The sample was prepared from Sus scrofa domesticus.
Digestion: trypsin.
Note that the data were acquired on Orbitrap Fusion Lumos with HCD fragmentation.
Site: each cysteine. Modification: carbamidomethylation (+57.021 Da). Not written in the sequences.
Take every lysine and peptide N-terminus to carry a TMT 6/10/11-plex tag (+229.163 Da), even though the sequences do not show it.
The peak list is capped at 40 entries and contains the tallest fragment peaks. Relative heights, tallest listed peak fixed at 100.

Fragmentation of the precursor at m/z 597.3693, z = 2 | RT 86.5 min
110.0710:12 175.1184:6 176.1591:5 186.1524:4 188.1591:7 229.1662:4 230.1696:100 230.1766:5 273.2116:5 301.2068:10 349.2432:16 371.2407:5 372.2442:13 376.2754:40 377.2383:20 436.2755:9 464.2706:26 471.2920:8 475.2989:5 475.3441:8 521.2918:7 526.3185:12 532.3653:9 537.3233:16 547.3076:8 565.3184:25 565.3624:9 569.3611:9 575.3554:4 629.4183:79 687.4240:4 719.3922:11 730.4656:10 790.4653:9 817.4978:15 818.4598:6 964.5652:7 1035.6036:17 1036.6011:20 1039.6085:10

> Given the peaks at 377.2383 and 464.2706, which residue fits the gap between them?
Gap of 87.0323 observed, consistent with residue mass 87.0320 for serine (S).

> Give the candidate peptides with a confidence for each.
FSTPGVK
Confidence: very strong

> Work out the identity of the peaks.
| m/z | ion |
|---|---|
| 376.2754 | y1+ |
| 475.3441 | y2+ |
| 532.3653 | y3+ |
| 629.4183 | y4+ |
| 730.4656 | y5+ |
| 817.4978 | y6+ |
| 377.2383 | b1+ |
| 464.2706 | b2+ |
| 565.3184 | b3+ |
| 719.3922 | b5+ |
| 818.4598 | b6+ |
| 547.3076 | b3-H2O+ |
| 349.2432 | a1+ |
| 436.2755 | a2+ |
| 537.3233 | a3+ |
| 790.4653 | a6+ |
| 230.1696 | cleaved tag |